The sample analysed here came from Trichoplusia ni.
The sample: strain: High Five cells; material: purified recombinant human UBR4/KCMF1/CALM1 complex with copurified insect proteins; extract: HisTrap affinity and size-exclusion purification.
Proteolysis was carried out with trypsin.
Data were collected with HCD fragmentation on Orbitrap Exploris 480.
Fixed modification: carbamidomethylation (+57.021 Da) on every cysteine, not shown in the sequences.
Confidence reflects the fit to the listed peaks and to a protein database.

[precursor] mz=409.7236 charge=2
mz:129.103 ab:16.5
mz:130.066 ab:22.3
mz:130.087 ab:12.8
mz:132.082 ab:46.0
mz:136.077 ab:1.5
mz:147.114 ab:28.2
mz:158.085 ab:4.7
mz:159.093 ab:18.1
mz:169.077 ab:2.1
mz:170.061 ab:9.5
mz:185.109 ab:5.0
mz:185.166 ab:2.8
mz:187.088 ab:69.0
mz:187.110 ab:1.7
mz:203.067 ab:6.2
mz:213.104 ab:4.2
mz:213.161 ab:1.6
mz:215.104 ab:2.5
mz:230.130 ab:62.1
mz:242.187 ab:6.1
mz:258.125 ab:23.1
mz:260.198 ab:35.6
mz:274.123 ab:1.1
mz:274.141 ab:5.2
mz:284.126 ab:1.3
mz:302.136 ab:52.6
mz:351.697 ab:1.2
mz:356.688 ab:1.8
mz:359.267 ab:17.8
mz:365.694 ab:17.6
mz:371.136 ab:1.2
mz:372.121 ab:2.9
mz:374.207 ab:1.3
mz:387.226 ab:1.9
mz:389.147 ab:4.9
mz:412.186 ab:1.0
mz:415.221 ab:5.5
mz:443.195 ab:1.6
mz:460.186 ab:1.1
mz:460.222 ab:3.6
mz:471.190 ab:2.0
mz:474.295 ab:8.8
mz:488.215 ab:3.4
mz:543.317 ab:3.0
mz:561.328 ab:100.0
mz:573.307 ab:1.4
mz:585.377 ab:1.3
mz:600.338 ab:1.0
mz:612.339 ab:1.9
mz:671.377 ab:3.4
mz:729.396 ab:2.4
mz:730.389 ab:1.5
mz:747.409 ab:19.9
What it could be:
1) AWSDVLK [0.99]
Modified residues: none; Molecular formula: C38H59N9O11; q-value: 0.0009; From protein: 60S ribosomal protein L4 (LOC113508986, A0A7E5X5U8); Residues: 179-185; Protein's organism: Trichoplusia ni; Residues whose order the peaks leave open: none
Fragment matches:
- y1, 147.114
- y2, 260.198
- y3, 359.267
- y4, 474.295
- y5, 561.328
- y6, 747.409
- y6(2+), 374.207
- b2, 258.125
- b4, 460.186
- y1-H2O, 129.103
- y1-NH3, 130.087
- y2-H2O, 242.187
- y5-H2O, 543.317
- y6-H2O, 729.396
- y6-NH3(2+), 365.694
- a2, 230.130
- VL-CO internal, 185.166
- DV-CO internal, 187.110
- SD internal, 203.067
- VL internal, 213.161
- DV internal, 215.104
- WS internal, 274.123
- SDV-H2O internal, 284.126
- SDV internal, 302.136
- WSD-H2O internal, 371.136
- WSD internal, 389.147
- SDVL internal, 415.221
- WSDV internal, 488.215
- Imm-W, 159.093